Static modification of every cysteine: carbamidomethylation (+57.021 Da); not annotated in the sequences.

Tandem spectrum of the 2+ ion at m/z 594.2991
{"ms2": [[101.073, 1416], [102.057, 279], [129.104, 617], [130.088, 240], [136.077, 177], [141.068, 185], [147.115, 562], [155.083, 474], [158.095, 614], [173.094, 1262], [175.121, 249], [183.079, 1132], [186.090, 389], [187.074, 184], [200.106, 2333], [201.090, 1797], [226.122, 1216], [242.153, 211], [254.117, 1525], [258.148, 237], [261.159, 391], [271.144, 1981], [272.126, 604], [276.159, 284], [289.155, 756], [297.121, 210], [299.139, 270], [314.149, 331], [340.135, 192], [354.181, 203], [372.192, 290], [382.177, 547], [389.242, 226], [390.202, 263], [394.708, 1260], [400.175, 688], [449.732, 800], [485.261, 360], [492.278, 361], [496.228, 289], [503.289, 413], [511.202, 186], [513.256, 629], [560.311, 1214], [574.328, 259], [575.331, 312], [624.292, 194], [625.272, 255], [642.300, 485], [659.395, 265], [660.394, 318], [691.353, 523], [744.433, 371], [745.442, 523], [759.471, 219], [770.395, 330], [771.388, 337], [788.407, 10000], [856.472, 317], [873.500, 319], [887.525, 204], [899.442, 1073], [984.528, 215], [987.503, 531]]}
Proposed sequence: EAAQPMGNIEK
Posterior probability: 99%
Close rivals: nothing close
Modifications: none; Molecular formula: C49H82N14O18S; Calculated monoisotopic mass: 1186.5652 Da; Bonds covered: 9 of 10; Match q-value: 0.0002; From protein: Flotillin family protein (RAK27_01055, A0AAW9JY12); Residues: 410-420; Stretches of unproven order: E1-A2
Peak annotations:
147.115  y1+
276.159  y2+
389.242  y3+
503.289  y4+
560.311  y5+
691.353  y6+
788.407  y7+
394.708  y7++
987.503  y9+
201.090  b2+
272.126  b3+
129.104  y1-H2O+
130.088  y1-NH3+
258.148  y2-H2O+
770.395  y7-H2O+
771.388  y7-NH3+
899.442  y8-NH3+
449.732  y8-H2O++
183.079  b2-H2O+
254.117  b3-H2O+
382.177  b4-H2O+
102.057  a1+
173.094  a2+
200.106  AQ internal
226.122  QP internal
271.144  AAQ internal
513.256  PMGNI internal
642.300  PMGNIE internal
101.073  imm. Q
Probably co-isolated: NAQQGLAIENK, 2+, precursor 593.32. Ions: b2+ 186.090, y2+ 261.159, b3+ 314.149, y3+ 390.202, y5+ 574.328, y7+ 744.433

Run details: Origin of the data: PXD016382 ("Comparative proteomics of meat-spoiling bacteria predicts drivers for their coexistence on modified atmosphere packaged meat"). Five meat-spoiling bacteria (Brochothrix thermosphacta and four lactic acid bacteria of the genera Carnobacterium and Leuconostoc) were grown in a meat simulation medium under constant aeration with air, 100% N2, 30% CO2/70% O2 or 30% CO2/70% N2. The study asks how oxygen and carbon dioxide reshape each species' proteome, using label-free quantitative proteomics of exponential-phase cells from triplicate cultures. Conditions of this sample: material: bacterial cells; medium: meat simulation medium; time: exponential growth phase. The sample was digested using trypsin. Instrument used: Q Exactive HF-X. Fragmentation used: HCD.